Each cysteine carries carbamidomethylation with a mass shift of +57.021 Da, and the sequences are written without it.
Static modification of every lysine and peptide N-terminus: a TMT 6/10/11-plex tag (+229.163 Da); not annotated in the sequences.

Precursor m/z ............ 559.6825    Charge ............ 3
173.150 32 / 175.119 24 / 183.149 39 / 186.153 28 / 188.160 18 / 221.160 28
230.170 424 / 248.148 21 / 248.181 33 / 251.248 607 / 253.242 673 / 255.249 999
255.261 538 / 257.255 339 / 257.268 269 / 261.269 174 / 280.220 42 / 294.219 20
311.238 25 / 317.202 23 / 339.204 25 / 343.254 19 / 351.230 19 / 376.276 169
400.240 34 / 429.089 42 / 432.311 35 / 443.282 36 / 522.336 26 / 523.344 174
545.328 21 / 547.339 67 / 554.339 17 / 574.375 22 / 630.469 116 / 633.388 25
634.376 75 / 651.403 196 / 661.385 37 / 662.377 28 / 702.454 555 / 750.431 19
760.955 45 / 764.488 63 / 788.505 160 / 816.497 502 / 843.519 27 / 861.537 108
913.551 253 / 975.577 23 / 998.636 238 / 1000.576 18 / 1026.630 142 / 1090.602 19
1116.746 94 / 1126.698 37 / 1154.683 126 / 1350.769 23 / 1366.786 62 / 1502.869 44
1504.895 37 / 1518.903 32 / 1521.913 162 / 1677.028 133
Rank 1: KDNPLQFK (prob. 99%)
Calculated monoisotopic mass: 1676.0230 Da | Mass error: +1.6 ppm | Matched intensity: 41% | Backbone bonds with an ion: 7 of 7 | Taxon: Cyprinodon variegatus | Neutral mass: 1676.026 Da
Fragment ions:
173.150 32 "none" / 175.119 24 "none" / 183.149 39 "none" / 186.153 28 "none" / 188.160 18 "none" / 221.160 28 "none"
230.170 424 "tag ion" / 248.148 21 "none" / 248.181 33 "none" / 251.248 607 "none" / 253.242 673 "none" / 255.249 999 "none"
255.261 538 "none" / 257.255 339 "none" / 257.268 269 "none" / 261.269 174 "none" / 280.220 42 "none" / 294.219 20 "b1++"
311.238 25 "none" / 317.202 23 "none" / 339.204 25 "internal PLQ" / 343.254 19 "none" / 351.230 19 "none" / 376.276 169 "y1"
400.240 34 "b3-NH3++" / 429.089 42 "none" / 432.311 35 "none" / 443.282 36 "none" / 522.336 26 "none" / 523.344 174 "y2"
545.328 21 "none" / 547.339 67 "none" / 554.339 17 "none" / 574.375 22 "none" / 630.469 116 "none" / 633.388 25 "y3-H2O"
634.376 75 "y3-NH3" / 651.403 196 "y3" / 661.385 37 "none" / 662.377 28 "none" / 702.454 555 "b2" / 750.431 19 "none"
760.955 45 "none" / 764.488 63 "y4" / 788.505 160 "a3" / 816.497 502 "b3" / 843.519 27 "none" / 861.537 108 "y5"
913.551 253 "b4" / 975.577 23 "y6" / 998.636 238 "a5" / 1000.576 18 "none" / 1026.630 142 "b5" / 1090.602 19 "y7"
1116.746 94 "none" / 1126.698 37 "a6" / 1154.683 126 "b6" / 1350.769 23 "none" / 1366.786 62 "none" / 1502.869 44 "none"
1504.895 37 "none" / 1518.903 32 "none" / 1521.913 162 "none" / 1677.028 133 "precursor"

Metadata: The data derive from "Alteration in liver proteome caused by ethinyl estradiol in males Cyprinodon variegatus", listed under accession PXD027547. The sample analysed here came from Cyprinodon variegatus. Sample conditions: run type: fraction series; material: liver; sex: male; TMT mix: 5 ethinyl estradiol 100 ng/L pools and 5 solvent control (DMSO) pools; time: 7 days exposure. The proteins were cleaved with trypsin. For these measurements the instrument was LTQ Orbitrap Elite.